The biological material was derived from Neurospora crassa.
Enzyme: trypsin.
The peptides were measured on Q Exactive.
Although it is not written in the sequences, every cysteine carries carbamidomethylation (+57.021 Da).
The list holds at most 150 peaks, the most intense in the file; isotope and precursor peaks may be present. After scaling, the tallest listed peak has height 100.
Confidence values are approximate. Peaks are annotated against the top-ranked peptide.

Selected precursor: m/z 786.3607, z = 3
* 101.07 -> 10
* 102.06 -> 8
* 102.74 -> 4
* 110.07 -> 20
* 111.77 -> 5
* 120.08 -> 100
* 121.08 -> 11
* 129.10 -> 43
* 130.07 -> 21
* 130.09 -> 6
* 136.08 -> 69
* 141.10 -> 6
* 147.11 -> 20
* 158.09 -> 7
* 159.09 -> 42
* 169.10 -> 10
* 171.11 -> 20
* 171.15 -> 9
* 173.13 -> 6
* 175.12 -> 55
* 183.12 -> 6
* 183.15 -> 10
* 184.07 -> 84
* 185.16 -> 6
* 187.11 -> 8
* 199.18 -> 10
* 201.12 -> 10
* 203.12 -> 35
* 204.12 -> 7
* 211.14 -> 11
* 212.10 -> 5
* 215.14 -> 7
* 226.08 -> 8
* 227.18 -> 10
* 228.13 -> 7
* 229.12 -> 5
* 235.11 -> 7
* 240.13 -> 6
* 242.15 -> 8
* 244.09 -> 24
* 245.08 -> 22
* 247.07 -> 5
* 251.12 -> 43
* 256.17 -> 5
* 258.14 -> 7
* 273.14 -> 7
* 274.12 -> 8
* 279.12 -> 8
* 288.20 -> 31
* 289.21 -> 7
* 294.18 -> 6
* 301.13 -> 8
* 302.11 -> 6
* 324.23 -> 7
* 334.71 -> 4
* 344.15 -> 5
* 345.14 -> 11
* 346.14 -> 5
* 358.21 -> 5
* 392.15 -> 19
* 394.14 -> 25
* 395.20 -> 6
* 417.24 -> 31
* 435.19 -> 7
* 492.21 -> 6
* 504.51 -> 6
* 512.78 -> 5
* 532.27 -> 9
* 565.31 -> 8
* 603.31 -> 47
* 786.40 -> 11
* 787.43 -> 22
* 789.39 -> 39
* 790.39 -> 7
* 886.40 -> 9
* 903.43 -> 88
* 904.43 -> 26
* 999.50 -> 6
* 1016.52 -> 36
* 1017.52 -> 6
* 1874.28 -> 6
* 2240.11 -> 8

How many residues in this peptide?
It has 19 residues.

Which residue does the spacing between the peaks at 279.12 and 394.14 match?
Gap 115.02: aspartate (D), residue mass 115.03.

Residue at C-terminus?
Arginine [R].

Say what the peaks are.
175.12 y1 +R | 288.20 y2 +I | 417.24 y3 +E | 532.27 y4 +D | 603.31 y5 +A | 789.39 y6 +W | 395.20 y6 2+ | 903.43 y7 +N | 1016.52 y8 +I | 565.31 y9 2+ +L | 279.12 b2 +FM | 394.14 b3 +D | 158.09 y1-NH3 | 886.40 y7-NH3 | 999.50 y8-NH3 | 251.12 a2 | 199.18 int(LI-CO) | 201.12 int(DL-CO) | 227.18 int(LI) | 228.13 int(IN) | 229.12 int(DL) | 244.09 int(QD) | 245.08 int(DE) | 247.07 int(MD) | 273.14 int(NW-CO) | 301.13 int(NW) | 345.14 int(TQD) | 392.15 int(DEF) | 492.21 int(FTQD) | 101.07 immonium Q | 102.06 immonium E | 120.08 immonium F | 159.09 immonium W | 121.08 immonium F iso1 | 289.21 y2 iso1 | 790.39 y6 iso1 | 904.43 y7 iso1 | 1017.52 y8 iso1

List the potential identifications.
FMDVDEFTQDLINWADEIR, 99%

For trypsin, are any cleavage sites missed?
No.

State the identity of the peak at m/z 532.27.
At m/z 532.27: y4, corresponding to the last 4 residues (DEIR), charge 1+.

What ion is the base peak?
m/z 120.08 is assigned as immonium F, that is, the immonium ion of phenylalanine.